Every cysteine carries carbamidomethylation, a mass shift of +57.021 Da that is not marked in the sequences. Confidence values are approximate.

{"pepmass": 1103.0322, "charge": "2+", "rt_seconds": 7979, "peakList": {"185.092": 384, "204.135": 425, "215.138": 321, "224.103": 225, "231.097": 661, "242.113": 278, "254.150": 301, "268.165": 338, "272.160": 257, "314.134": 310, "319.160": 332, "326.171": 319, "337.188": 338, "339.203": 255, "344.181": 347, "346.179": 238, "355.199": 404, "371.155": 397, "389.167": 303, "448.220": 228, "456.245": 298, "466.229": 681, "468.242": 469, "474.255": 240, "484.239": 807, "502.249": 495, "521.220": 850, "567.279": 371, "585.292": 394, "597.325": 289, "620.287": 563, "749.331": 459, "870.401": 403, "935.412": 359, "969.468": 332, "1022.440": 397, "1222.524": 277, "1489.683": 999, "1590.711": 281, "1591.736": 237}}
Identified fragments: 204.135 y2, 215.138 int(IT), 231.097 int(TE), 254.150 b3-H2O, 268.165 int(PGL), 272.160 b3, 319.160 y3, 326.171 int(TEI-H2O), 339.203 int(PGLA), 344.181 int(TEI), 355.199 b4-H2O, 389.167 int(GTTE), 468.242 int(PGLAE), 474.255 a5, 484.239 b5-H2O, 502.249 b5, 521.220 y5, 597.325 b6-H2O, 620.287 y6, 749.331 y7, 935.412 y8, 1022.440 y9, 1222.524 y11, 1489.683 y14, 1590.711 y15
Candidate sequences:
- LGTTEITPGLAESWEVSDDGK: 99%
Modified residues: none
Elemental formula: C95H149N23O37
Mass error: +0.6 ppm
Intensity explained: 68%
Protein: Dipeptide ABC transporter, substrate-binding protein (dppA, B4EZ87)

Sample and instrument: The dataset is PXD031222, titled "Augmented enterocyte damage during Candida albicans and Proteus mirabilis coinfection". The study's record names Candida albicans and Proteus mirabilis HI4320. Proteins were cut into peptides with trypsin. The mass spectrometer used for acquisition was Q Exactive HF.